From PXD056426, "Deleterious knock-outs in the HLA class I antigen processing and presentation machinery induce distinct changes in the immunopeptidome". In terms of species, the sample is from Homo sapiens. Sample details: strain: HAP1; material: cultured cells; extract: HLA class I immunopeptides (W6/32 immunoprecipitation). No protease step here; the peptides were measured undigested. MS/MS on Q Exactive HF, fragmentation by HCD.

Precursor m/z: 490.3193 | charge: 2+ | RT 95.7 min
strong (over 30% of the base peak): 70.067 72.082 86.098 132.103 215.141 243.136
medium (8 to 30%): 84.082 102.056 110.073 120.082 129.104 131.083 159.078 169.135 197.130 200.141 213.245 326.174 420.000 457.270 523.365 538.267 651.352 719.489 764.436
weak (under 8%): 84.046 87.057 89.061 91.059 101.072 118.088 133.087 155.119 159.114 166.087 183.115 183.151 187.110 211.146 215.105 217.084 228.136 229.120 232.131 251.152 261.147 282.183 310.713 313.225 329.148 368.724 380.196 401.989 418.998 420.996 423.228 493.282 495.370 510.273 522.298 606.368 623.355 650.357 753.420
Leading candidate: KLAPIPVEL 98%
PTMs: none
Chemical formula: C47H82N10O12
Theoretical neutral mass: 978.6114 Da
Precursor mass error: +12.9 ppm
Cleavages seen: 5 of 8
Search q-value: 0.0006
Protein match: Centrosomal protein of 120 kDa (CEP120, Q8N960)
Protein's organism: Homo sapiens
Neutral mass: 978.624 Da
What each peak is:
| m/z | ion |
|---|---|
| 86.098 | immonium L/I |
| 70.067 | immonium P |
| 72.082 | immonium V |
| 132.103 | y(1) |
| 243.136 | y(2)-18 |
| 523.365 | b(5) |
| 197.130 | b(4)-17(2+) |
| 84.082 | immonium K-17 |
| 326.174 | internal-PVE |
| 102.056 | immonium E |
| 457.270 | y(4) |
| 719.489 | b(7) |
| 84.046 | immonium E-18 |
| 310.713 | b(6)(2+) |
| 261.147 | y(2) |
| 229.120 | internal-VE |
| 282.183 | internal-LAP |
| 313.225 | b(3) |
| 495.370 | a(5) |
| 183.151 | internal-PI-28 |
| 211.146 | internal-PI |